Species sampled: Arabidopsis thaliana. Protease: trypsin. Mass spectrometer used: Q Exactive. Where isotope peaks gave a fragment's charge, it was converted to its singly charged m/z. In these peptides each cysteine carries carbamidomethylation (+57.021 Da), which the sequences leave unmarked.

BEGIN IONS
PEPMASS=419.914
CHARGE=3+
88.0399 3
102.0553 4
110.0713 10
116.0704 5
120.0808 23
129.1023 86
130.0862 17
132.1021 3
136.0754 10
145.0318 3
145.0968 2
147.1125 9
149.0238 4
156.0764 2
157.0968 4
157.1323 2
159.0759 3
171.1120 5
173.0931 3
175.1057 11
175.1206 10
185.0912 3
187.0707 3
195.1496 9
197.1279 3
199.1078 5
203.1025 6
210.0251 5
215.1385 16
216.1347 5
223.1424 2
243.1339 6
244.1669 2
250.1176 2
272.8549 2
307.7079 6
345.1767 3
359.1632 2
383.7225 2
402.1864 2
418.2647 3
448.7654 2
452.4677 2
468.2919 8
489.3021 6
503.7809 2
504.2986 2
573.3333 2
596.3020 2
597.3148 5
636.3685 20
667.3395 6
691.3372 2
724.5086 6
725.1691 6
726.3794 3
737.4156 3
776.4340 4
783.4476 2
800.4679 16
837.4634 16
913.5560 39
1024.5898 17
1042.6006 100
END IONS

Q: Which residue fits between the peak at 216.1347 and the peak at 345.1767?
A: Measured gap 129.0420 versus residue mass 129.0426: a match to glutamate (E).

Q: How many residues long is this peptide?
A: Length: 11 residues.

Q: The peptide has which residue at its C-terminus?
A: Arginine, i.e. R.

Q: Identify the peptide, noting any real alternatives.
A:
  SKEIGQ(deam)GIIRR, 95%

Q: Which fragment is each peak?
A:
| m/z | ion |
|---|---|
| 175.1206 | y1 |
| 307.7079 | y5(2+) |
| 800.4679 | y7 |
| 913.5560 | y8 |
| 1042.6006 | y9 |
| 216.1347 | b2 |
| 345.1767 | b3 |
| 173.0931 | b3(2+) |
| 783.4476 | y7-NH3 |
| 448.7654 | y8-NH3(2+) |
| 1024.5898 | y9-H2O |
| 199.1078 | b2-NH3 |
| 102.0553 | immonium E |

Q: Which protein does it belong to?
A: Vicilin-like seed storage protein At3g22640 (PAP85, Q9LUJ7), residues 229 to 239 (shared; other genes: 2).

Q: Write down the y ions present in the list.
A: y1, y5, y7, y8 and y9.

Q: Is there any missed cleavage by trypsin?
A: Total missed: 2 (after K2 and R10).

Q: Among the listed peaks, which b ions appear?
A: b2 and b3.